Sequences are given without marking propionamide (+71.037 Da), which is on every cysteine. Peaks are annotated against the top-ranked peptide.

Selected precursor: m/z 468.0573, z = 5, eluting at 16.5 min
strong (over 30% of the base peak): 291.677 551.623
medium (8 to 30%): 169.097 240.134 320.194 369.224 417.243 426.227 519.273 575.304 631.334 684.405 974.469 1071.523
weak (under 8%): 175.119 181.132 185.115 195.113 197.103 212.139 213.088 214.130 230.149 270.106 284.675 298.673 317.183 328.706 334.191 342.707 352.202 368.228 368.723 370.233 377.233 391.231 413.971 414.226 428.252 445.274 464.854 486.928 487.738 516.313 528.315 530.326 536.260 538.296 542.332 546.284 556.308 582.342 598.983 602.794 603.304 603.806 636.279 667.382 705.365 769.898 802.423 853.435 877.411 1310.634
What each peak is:
175.12 y1 +R
369.22 y3 +PP
185.12 y3(2+)
582.34 y5 +GR
291.68 y5(2+)
426.23 y8(2+) +GPD
603.30 y12(2+)
486.93 y14(3+) +PR
519.27 y15(3+) +P
551.62 y16(3+) +P
575.30 y17(3+) +A
598.98 y18(3+) +A
631.33 y19(3+) +P
317.18 b3 +KST
445.27 b4 +K
542.33 b5 +P
684.41 b7 +AA
342.71 b7(2+)
391.23 b8(2+) +P
352.20 y3-NH3
769.90 y15-NH3(2+)
853.44 y17-H2O(2+)
428.25 b4-NH3
298.67 b6-NH3(2+)
667.38 b7-NH3
334.19 b7-NH3(2+)
169.10 PA internal
195.11 PP internal
212.14 TK-H2O internal
213.09 PD internal
214.13 GR internal
230.15 TK internal
240.13 PAA internal
270.11 GPD internal
368.23 KPAA internal
603.81 y12(2+)+i
Assignment: KSTKPAAPPPRPGAEGPDGRPPR
Probability correct: 99%
Mods: none | Calculated mass: 2335.2509 Da | Intensity explained: 72% | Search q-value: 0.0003 | Order not fixed by the main ion series: K1-T3, P10-R11, P12-E15, G16-D18, G19-R20

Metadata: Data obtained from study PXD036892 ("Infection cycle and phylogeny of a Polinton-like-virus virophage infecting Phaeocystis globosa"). The sample was digested using trypsin. MS/MS fragmentation: HCD.